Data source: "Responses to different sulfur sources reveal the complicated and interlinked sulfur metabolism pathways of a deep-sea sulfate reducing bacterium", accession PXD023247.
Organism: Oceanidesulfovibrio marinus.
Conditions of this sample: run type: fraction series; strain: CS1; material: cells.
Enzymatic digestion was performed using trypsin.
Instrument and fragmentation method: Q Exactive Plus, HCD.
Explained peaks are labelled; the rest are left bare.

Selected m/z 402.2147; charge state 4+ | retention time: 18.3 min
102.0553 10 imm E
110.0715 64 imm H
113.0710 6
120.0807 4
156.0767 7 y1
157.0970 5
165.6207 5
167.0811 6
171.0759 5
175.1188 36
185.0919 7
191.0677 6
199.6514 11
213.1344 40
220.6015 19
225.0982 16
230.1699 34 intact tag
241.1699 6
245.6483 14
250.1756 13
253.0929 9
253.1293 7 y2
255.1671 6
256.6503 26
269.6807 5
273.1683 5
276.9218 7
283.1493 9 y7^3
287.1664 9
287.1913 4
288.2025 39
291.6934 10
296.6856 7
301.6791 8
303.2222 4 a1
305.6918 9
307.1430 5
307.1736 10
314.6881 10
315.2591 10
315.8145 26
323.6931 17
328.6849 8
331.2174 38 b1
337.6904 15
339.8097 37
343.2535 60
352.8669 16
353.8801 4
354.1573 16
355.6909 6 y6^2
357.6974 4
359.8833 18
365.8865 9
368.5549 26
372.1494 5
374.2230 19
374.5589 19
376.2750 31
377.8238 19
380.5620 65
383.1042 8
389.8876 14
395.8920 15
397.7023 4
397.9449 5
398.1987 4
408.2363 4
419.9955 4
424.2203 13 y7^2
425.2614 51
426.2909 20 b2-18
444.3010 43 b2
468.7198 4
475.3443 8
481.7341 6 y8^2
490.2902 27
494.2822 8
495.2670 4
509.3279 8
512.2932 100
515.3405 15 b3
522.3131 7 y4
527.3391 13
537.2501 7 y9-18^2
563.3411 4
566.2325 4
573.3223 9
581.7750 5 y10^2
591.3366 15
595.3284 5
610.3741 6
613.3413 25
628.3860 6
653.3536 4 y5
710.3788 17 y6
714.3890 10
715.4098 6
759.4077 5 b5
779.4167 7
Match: (+229.16)-TLAEDHGMLRPH
Certainty: 0.99
PTMs: a TMT 6/10/11-plex tag on the N-terminus
Formula: C66[13C]4H113N20[15N]O20S
Error: +0.1 ppm
Matched intensity: 21%
Bond coverage: 10 of 11
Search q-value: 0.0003
Species: Oceanidesulfovibrio marinus
Termini: one end was not made by the enzyme
Order not fixed by the main ion series: L9-R10